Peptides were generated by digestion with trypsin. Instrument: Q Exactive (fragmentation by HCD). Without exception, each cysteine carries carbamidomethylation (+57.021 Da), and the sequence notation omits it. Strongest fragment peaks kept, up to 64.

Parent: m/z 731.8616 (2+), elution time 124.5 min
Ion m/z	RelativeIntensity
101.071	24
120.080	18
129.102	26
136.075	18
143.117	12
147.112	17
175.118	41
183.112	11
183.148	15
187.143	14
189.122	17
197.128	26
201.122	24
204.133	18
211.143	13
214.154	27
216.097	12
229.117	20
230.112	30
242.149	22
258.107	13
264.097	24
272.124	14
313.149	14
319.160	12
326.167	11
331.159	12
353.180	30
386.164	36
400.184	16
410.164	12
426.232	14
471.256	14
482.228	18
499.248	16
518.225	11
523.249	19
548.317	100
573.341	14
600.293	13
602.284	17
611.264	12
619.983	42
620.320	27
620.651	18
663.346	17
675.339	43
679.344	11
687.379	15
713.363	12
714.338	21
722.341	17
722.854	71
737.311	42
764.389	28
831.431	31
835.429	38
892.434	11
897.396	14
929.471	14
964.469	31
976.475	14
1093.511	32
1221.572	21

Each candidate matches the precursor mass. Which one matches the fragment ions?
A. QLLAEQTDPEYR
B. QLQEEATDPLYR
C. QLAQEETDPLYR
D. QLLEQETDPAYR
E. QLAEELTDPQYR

Candidate B. Match counts for b and y ions: 3 for A, 10 for B, 6 for C, 4 for D and 3 for E.

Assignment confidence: 0.99
Labelled peaks: 175.12 is y1 +R; 548.32 is y4 +PLY; 663.35 is y5 +D; 764.39 is y6 +T; 835.43 is y7 +A; 964.47 is y8 +E; 1093.51 is y9 +E; 1221.57 is y10 +Q; 242.15 is b2 +QL; 499.25 is b4 +QE; 602.28 is y10-H2O²⁺; 353.18 is b3-NH3; 482.23 is b4-NH3; 611.26 is b5-NH3; 897.40 is b8-H2O; 101.07 is a1; 214.15 is a2; 471.26 is a4; 722.85 is precursor-H2O²⁺; 183.15 is internal-PL-CO; 211.14 is internal-PL; 230.11 is internal-QE-CO; 258.11 is internal-QE; 326.17 is internal-DPL; 136.08 is immonium Y